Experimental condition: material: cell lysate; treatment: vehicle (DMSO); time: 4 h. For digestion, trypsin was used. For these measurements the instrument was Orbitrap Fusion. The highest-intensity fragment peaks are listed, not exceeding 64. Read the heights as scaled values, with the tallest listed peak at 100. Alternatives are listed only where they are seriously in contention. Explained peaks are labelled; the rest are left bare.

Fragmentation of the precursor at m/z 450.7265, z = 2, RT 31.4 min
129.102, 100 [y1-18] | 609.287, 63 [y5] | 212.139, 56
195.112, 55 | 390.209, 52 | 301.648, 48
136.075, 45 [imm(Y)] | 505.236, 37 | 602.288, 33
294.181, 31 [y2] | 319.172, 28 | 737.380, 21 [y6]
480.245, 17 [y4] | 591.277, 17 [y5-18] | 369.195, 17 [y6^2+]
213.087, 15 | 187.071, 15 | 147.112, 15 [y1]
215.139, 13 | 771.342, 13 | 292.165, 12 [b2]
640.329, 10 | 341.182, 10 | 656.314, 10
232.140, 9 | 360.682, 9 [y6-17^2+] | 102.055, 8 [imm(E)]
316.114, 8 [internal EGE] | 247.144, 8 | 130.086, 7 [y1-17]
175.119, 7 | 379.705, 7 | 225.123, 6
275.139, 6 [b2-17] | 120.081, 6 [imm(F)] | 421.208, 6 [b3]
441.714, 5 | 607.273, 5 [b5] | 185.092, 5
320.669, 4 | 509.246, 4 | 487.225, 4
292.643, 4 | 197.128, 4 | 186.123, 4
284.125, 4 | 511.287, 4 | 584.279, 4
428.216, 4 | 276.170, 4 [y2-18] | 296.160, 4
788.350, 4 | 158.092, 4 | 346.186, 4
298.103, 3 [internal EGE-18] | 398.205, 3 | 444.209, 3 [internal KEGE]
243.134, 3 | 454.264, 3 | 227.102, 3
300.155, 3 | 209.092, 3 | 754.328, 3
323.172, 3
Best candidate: YKEGEFK
Chance of being right: 0.99
Alternatives: n/a
Modifications: none; Calculated monoisotopic mass: 899.4389 Da; Precursor mass error: -0.5 ppm; Explained intensity: 43%; Observed mass: 899.438 Da; Order not shown by the fragments: G4-E5